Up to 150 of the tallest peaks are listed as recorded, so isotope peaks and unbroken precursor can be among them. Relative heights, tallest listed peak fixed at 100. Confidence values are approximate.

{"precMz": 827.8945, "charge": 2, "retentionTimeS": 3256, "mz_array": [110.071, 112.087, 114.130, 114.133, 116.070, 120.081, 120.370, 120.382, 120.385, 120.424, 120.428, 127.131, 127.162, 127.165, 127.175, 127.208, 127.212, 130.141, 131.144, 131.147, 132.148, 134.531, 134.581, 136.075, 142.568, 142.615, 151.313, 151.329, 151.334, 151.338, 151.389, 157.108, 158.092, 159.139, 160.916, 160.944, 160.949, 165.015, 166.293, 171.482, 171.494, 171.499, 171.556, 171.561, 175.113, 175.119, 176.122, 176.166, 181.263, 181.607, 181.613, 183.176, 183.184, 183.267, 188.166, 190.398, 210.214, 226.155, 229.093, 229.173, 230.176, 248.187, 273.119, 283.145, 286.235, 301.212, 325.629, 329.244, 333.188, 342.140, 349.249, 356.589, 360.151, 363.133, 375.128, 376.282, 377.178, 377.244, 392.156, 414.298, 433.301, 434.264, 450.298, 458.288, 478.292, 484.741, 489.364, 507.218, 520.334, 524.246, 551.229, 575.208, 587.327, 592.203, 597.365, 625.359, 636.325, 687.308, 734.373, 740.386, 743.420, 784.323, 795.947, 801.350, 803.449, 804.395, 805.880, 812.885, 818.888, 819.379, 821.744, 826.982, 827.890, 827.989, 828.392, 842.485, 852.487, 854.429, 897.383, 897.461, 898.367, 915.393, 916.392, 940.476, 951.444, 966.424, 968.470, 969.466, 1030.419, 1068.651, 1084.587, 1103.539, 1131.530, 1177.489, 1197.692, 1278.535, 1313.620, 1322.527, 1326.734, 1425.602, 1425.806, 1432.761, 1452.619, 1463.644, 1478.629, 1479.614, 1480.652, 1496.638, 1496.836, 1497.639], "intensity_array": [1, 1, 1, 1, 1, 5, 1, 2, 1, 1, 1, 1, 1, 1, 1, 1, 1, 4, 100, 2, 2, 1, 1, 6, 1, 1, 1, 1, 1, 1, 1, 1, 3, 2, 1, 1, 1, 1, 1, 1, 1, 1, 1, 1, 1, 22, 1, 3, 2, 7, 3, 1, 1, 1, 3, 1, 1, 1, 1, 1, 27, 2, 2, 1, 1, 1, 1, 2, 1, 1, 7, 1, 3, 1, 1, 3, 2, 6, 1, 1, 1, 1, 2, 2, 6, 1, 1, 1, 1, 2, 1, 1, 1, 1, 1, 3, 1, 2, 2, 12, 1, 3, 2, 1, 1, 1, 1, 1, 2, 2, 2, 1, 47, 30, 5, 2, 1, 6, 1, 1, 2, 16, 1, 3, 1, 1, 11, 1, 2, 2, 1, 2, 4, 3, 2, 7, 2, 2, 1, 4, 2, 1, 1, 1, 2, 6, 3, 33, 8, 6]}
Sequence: [+229.1629]-FTFDNNYFSDR [confident, 99%]
Chemical formula: C73[13C]4H104N17[15N]O23
Monoisotopic mass: 1653.7626 Da
Precursor error: +7.1 ppm
Intensity explained: 55%
Bonds covered: 9 of 10
Measured neutral mass: 1653.774 Da
Ions assigned: 112.087 -> immonium R-17, 120.081 -> immonium F, 127.131 -> tag reporter, 130.141 -> tag reporter, 131.144 -> tag reporter, 131.147 -> tag reporter, 132.148 -> tag reporter iso1, 136.075 -> immonium Y, 157.108 -> y1-18, 158.092 -> y1-17, 175.119 -> y1, 176.122 -> y1 iso1, 229.093 -> int(NN), 273.119 -> y2-17, 360.151 -> y3-17, 377.178 -> y3, 392.156 -> int(NNY), 478.292 -> b2, 507.218 -> y4-17, 524.246 -> y4, 597.365 -> a3, 625.359 -> b3, 687.308 -> y5, 740.386 -> b4, 784.323 -> y6-17, 801.350 -> y6, 818.888 -> p-18^2, 819.379 -> p-17^2, 827.890 -> p^2, 828.392 -> p^2 iso1, 854.429 -> b5, 897.383 -> y7-18, 898.367 -> y7-17, 915.393 -> y7, 916.392 -> y7 iso1, 940.476 -> a6, 951.444 -> b6-17, 968.470 -> b6, 969.466 -> b6 iso1, 1030.419 -> y8, 1103.539 -> a7, 1131.530 -> b7, 1177.489 -> y9, 1278.535 -> y10, 1463.644 -> b10-17, 1480.652 -> b10

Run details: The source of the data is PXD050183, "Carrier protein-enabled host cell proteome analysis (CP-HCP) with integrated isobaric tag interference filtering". The biological source of the sample is Escherichia coli. The sample: strain: DH5-alpha; material: cell lysate digest; medium: LB broth. The proteins had been digested by trypsin. Fragmentation: HCD; instrument: Orbitrap Fusion.